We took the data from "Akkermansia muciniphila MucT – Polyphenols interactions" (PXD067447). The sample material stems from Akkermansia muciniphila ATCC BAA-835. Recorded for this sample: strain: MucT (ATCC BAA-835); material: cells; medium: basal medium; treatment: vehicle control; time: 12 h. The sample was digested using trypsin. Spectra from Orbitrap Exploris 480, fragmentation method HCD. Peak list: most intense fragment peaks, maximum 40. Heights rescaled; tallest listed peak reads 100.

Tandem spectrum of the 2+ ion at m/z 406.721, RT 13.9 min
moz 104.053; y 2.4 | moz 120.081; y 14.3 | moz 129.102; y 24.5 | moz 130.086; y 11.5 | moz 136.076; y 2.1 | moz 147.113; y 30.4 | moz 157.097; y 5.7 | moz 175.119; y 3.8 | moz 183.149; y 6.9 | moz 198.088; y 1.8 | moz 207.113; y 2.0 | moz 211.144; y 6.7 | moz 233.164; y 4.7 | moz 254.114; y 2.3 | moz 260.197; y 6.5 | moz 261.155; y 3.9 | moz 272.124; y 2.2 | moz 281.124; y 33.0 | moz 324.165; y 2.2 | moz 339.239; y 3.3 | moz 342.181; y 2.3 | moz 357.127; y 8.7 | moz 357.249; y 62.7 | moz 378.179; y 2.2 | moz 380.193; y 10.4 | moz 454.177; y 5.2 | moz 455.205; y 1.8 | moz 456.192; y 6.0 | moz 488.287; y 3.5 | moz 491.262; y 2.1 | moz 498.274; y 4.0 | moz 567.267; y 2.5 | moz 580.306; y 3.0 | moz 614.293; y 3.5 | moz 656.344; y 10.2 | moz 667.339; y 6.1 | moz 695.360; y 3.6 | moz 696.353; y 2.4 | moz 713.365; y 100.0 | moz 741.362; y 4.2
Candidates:
  VGN[Ammonia-loss]AMPLK, 75%
Precursor neutral mass: 811.427 Da
Explained peaks:
104.05  imm. M
129.10  a_2
130.09  y_1-NH3
147.11  y_1
157.10  b_2
183.15  int(PL-CO)
211.14  int(PL)
254.11  b_3
260.20  y_2
339.24  y_3-H2O
357.25  y_3
456.19  b_5
488.29  y_4
656.34  y_6
713.37  y_7